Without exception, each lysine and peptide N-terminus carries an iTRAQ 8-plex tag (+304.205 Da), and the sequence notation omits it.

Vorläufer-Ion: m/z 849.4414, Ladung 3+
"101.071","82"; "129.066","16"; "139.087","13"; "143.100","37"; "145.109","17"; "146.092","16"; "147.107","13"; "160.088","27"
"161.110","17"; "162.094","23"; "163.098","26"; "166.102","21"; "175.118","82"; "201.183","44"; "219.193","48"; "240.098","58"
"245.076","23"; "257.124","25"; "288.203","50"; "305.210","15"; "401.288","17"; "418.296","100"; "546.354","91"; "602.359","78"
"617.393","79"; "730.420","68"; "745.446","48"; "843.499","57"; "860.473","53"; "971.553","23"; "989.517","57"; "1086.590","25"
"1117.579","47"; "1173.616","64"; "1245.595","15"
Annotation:
immonium Q: 101.07
y1+: 175.12
DE internal: 245.08
QQ internal: 257.12
y2+: 288.20
tag ion: 305.21
y3+: 401.29
b1+: 418.30
b2+: 546.35
y5+: 602.36
b3+: 617.39
y6+: 730.42
b4+: 745.45
y7+: 843.50
b5+: 860.47
y8+: 971.55
b6+: 989.52
y9+: 1086.59
b7+: 1117.58
y10+: 1173.62
Proposed sequence: LQAQDEQQQSDQLQSNILR
Confidence: 99%
Other candidates: none found
Mods: only the fixed ones
Molecular formula: C98[13C]7H176N33[15N]O39
Theoretical neutral mass: 2545.3039 Da
Backbone bonds with an ion: 16 of 18
Species: Acanthochromis polyacanthus
Neutral mass: 2545.302 Da

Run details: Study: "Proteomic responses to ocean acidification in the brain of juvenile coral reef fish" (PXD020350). The sample comes from Acanthochromis polyacanthus. Experimental condition: material: whole brain; time: juvenile, 5 weeks old; extract: protein, tryptic peptides, SCX fractionated; mixed channels: control and elevated CO2 (short-term, long-term, inter-generational) for sensitive and tolerant parental phenotypes. Proteolytic enzyme: trypsin. Instrument of acquisition: Q Exactive HF.